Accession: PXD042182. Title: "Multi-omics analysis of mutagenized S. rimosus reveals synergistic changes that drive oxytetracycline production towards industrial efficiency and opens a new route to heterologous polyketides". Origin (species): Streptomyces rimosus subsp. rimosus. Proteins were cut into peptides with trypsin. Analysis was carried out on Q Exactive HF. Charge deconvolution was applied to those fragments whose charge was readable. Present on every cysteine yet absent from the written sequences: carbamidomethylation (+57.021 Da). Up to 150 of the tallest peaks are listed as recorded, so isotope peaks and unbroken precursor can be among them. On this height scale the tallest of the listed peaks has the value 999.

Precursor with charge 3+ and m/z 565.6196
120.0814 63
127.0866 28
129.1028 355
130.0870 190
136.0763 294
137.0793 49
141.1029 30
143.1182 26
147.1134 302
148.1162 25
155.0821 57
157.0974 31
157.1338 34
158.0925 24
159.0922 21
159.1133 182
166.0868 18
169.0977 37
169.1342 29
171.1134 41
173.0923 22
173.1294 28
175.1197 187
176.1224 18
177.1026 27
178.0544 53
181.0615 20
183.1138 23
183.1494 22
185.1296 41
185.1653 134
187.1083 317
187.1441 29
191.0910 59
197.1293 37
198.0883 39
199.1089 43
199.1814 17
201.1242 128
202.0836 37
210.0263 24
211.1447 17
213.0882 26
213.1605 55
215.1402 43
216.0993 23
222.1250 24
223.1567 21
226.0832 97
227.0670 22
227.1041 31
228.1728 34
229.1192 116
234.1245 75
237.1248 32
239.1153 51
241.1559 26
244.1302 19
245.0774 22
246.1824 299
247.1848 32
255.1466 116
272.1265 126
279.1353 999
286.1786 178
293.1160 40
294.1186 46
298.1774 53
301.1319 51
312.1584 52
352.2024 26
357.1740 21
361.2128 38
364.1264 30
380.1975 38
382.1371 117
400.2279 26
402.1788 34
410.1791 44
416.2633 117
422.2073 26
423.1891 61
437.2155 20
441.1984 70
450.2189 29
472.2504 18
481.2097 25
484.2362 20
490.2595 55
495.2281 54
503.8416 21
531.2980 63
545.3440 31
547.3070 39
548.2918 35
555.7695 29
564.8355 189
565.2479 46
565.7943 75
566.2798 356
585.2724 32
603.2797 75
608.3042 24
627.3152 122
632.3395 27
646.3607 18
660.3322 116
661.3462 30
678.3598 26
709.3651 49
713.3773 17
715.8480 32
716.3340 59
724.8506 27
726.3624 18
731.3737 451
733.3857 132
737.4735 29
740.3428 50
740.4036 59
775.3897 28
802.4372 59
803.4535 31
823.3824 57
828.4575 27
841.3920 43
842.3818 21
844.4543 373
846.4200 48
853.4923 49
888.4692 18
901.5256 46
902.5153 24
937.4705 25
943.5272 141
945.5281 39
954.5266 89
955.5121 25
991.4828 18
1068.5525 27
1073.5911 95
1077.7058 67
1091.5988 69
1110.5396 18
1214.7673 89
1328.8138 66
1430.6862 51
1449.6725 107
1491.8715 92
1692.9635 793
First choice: [Gln->pyro-Glu]-QDITYHTLLHEDVK
How sure: 0.99
Formula: C76H115N19O25
Calculated mass: 1693.8312 Da
Explained intensity: 25%
Cleavages seen: 12 of 13
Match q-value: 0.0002
Protein match: Citrate synthase (gltA2, A0ABY3Z882)
Organism: Streptomyces rimosus
Measured neutral mass: 1693.837 Da
Labelled peaks: y1-H2O 129.1028, y1 147.1134, y2 246.1824, immonium Y 136.0763, y1-NH3 130.0870, y5 627.3152, int. HED 382.1371, b12 1449.6725, y9-H2O 1073.5911, y8 954.5266, b4 441.1984, y9 1091.5988, b4-H2O 423.1891, y6 740.4036, b12-H2O^2 716.3340, y4 490.2595, int. LHED 495.2281, a3 312.1584, y7 853.4923, immonium Y iso1 137.0793, y3 361.2128, int. LHE 380.1975, y2-H2O 228.1728, int. TYH 402.1788, y2 iso1 247.1848, int. HED-H2O 364.1264, b9 1068.5525, y11^2 678.3598, int. HTL 352.2024, int. HEDV 481.2097, y1 iso1 148.1162, b2 227.0670, b7 842.3818, y4-H2O 472.2504